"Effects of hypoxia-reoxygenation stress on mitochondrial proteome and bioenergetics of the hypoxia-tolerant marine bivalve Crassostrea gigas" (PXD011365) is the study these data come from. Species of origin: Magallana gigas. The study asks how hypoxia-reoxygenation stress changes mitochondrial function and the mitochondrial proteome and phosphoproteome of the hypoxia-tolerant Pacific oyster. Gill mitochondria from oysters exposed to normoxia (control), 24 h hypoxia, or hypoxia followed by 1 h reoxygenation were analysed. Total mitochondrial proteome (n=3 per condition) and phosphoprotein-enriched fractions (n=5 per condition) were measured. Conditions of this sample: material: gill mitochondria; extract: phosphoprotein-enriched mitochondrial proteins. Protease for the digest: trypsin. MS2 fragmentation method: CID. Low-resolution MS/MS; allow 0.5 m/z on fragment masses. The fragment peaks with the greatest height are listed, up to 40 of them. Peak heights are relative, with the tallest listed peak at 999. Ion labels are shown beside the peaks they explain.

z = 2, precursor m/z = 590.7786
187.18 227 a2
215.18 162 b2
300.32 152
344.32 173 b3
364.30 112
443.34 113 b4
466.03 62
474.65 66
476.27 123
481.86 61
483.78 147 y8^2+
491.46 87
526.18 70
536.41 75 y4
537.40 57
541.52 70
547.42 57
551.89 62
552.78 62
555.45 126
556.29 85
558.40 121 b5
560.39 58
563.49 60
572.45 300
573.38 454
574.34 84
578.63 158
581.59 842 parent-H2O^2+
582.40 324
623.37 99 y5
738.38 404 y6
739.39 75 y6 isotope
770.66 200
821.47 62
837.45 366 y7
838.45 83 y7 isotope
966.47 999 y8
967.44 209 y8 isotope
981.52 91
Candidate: TIEVDSNTC(pam)K
Posterior probability: 0.70
Competing matches: something else - 0.30
Observed mass: 1179.543 Da